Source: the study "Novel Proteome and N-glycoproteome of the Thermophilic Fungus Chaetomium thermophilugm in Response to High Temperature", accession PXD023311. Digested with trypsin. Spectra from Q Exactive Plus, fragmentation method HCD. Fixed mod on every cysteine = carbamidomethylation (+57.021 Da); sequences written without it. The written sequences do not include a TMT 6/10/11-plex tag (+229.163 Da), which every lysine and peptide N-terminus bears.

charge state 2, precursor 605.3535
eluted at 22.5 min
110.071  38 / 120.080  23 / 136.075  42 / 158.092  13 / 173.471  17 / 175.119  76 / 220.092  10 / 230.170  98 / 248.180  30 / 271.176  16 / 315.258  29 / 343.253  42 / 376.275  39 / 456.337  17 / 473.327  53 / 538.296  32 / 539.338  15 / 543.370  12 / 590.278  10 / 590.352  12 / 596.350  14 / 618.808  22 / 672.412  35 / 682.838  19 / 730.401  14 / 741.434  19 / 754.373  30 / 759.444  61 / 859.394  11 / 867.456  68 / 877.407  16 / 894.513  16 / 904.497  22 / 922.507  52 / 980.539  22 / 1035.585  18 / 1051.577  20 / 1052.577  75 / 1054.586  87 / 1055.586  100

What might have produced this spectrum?
IISESYLR 99%

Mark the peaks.
136.075 → immonium Y
158.092 → y1-NH3
175.119 → y1
230.170 → cleaved tag
271.176 → y2-NH3
315.258 → a1
343.253 → b1
456.337 → b2
538.296 → y4
543.370 → b3
596.350 → parent-H2O++
672.412 → b4
741.434 → b5-H2O
754.373 → y6
759.444 → b5
867.456 → y7
894.513 → a6
904.497 → b6-H2O
922.507 → b6
1035.585 → b7

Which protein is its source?
Phosphodiesterase (CTHT_0026430, G0S6J4, Chaetomium thermophilum), residues 129 to 136.

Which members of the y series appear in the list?
y1, y4, y6 and y7.

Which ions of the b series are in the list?
b1, b2, b3, b4, b5, b6 and b7.

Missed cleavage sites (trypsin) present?
It has none.